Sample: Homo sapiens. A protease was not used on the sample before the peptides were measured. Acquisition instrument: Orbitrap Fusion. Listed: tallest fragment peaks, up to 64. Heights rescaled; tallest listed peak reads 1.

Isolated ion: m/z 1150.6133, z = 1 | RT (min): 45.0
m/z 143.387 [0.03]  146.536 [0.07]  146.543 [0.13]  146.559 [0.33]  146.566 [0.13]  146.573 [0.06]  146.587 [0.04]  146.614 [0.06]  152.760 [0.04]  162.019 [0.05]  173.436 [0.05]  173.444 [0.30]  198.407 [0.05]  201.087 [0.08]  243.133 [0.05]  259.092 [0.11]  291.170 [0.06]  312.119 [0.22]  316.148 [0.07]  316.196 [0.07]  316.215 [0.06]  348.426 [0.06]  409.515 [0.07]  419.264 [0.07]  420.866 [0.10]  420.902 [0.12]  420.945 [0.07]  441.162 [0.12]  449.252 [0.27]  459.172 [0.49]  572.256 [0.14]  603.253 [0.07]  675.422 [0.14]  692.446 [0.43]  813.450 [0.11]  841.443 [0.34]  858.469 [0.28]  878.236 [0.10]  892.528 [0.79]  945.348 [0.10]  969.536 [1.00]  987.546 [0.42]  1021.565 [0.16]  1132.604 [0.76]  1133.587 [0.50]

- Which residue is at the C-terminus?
  It is tyrosine (Y).

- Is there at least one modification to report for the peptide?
  None to report.

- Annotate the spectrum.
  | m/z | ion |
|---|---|
| 692.45 | y5 |
| 892.53 | y7 |
| 1021.57 | y8 |
| 259.09 | b2 |
| 459.17 | b4 |
| 572.26 | b5 |
| 841.44 | b7 |
| 969.54 | b8 |
| 675.42 | y5-NH3 |
| 441.16 | b4-H2O |
| 813.45 | a7 |
| 1132.60 | parent-H2O |
| 1133.59 | parent-NH3 |
| 201.09 | int EA |
| 243.13 | int EI |

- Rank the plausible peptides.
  {"EEAEIIRKY": 0.99}

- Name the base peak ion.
  Peak at m/z 969.536, assigned b8: the first 8 residues (EEAEIIRK), charge 1+.